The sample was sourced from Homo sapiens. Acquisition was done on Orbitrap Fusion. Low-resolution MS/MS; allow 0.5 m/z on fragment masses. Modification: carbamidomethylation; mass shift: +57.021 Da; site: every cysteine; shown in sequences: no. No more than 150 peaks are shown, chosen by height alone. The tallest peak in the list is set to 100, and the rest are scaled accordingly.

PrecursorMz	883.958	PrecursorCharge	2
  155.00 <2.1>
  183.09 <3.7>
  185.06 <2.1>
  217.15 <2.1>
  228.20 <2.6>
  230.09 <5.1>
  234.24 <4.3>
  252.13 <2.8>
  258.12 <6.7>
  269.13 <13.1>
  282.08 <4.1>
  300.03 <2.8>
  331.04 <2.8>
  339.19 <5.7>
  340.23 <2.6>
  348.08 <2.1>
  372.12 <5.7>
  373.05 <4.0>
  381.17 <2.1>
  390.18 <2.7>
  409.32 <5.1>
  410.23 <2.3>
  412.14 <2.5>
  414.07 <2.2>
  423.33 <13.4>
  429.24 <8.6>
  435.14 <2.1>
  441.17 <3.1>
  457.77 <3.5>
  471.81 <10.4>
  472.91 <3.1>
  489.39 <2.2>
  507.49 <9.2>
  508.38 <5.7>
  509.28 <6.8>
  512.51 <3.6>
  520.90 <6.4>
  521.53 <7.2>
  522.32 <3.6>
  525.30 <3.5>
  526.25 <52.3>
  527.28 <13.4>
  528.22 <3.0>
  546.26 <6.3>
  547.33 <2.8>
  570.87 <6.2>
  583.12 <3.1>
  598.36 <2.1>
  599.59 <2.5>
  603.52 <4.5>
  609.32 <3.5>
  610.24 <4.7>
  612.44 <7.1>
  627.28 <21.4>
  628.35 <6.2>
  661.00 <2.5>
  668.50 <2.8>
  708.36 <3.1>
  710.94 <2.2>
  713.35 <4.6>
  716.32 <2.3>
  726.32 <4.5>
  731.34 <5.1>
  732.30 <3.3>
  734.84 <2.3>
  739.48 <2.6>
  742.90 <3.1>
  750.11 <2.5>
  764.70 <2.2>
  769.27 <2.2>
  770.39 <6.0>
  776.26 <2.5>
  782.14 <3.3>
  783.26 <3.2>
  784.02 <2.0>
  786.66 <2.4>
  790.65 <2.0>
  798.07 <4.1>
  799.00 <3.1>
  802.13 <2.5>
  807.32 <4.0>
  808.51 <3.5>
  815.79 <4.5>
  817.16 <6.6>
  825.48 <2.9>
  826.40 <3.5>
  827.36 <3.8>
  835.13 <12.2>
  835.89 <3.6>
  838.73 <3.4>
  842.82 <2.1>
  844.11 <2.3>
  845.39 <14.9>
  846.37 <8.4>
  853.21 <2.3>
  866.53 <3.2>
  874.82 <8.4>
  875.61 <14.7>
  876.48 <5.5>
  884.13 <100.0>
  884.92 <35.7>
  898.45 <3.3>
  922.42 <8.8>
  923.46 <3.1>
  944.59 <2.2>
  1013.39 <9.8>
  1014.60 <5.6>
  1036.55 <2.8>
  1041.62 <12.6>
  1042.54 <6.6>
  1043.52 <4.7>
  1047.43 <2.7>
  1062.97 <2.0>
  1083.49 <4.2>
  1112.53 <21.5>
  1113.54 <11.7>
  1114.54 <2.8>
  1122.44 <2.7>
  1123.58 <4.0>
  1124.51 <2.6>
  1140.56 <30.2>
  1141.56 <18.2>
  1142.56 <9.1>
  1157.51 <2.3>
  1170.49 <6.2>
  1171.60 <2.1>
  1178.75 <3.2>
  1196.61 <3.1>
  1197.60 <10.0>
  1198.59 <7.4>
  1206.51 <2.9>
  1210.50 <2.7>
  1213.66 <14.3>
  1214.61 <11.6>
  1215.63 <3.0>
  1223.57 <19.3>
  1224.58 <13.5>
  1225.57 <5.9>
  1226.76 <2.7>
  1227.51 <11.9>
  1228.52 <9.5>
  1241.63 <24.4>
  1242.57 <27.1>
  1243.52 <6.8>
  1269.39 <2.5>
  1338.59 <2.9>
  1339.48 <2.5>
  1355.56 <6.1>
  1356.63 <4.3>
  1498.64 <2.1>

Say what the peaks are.
155.00 = y1 +K[+8.0142] | 269.13 = y2 +N | 429.24 = y3 +C | 526.25 = y4 +P | 627.28 = y5 +T | 726.32 = y6 +V | 825.48 = y7 +V | 922.42 = y8 +P | 1036.55 = y9 +N | 409.32 = b3 +R[+10.0083]EL | 546.26 = b4 +H | 731.34 = b6 +GQ | 845.39 = b7 +N | 423.33 = b7++ | 471.81 = b8++ +P | 1041.62 = b9 +V | 1140.56 = b10 +V | 570.87 = b10++ | 1241.63 = b11 +T | 1338.59 = b12 +P | 1498.64 = b13 +C | 252.13 = y2-NH3 | 412.14 = y3-NH3 | 609.32 = y5-H2O | 610.24 = y5-NH3 | 708.36 = y6-H2O | 713.35 = b6-H2O | 827.36 = b7-H2O | 1123.58 = b10-NH3 | 1223.57 = b11-H2O | 381.17 = a3 | 1213.66 = a11 | 874.82 = precursor-H2O++ | 527.28 = y4 13C | 547.33 = b4 13C | 628.35 = y5 13C | 846.37 = b7 13C | 923.46 = y8 13C | 1042.54 = b9 13C | 1124.51 = b10-NH3 13C | 1141.56 = b10 13C | 1339.48 = b12 13C

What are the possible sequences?
1. R[+10.0083]ELHGQNPVVTPCNK[+8.0142]	secure, 99%

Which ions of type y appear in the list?
y1, y2, y3, y4, y5, y6, y7, y8 and y9.

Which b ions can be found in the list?
b3, b4, b6, b7, b8, b9, b10, b11, b12 and b13.